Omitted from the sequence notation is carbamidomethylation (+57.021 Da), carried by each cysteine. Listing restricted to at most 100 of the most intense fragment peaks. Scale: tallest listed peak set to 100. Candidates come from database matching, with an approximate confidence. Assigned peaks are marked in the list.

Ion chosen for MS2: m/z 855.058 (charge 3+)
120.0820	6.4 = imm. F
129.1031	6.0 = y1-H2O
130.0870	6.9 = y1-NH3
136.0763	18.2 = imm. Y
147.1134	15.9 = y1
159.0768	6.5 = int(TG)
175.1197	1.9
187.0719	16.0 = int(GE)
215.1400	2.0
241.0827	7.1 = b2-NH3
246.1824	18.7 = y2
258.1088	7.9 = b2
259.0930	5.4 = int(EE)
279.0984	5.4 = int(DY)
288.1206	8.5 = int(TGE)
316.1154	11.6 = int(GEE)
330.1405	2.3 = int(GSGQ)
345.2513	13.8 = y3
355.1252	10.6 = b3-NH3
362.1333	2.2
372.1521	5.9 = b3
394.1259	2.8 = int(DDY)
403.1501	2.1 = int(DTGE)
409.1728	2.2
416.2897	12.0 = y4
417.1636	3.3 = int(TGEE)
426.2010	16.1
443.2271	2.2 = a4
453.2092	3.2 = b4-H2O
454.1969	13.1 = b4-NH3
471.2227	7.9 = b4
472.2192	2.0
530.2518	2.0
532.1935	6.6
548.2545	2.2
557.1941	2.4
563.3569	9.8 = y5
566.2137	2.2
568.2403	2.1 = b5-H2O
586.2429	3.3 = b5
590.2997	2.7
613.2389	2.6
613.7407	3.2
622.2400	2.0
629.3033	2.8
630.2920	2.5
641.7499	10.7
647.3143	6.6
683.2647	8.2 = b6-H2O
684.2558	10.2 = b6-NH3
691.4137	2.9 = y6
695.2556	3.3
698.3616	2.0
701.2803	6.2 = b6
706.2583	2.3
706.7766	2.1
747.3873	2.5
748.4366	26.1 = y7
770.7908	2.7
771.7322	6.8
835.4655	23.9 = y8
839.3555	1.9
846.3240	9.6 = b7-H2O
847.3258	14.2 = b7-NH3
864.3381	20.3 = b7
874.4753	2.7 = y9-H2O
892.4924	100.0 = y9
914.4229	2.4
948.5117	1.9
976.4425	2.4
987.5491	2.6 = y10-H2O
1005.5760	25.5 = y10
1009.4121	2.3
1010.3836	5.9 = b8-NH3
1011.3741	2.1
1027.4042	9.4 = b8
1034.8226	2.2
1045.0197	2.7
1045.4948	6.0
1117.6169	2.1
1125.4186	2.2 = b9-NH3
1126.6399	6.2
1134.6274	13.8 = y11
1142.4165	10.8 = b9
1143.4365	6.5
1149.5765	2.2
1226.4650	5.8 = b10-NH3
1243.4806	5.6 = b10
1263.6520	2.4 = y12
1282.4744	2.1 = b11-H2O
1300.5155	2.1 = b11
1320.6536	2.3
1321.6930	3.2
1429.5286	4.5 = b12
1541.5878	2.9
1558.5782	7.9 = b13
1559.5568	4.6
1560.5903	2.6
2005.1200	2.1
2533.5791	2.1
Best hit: QENVDDYYDTGEELGSGQFAVVK
Posterior probability: 99%
Other contenders: none
Molecular formula: C111H163N27O43 | Share of listed intensity explained: 78% | Protein's organism: Homo sapiens | Residues the ladder does not order: Q1-E2

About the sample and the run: The sample comes from Homo sapiens. Proteins were cut into peptides with trypsin. Tandem mass spectra were obtained by HCD.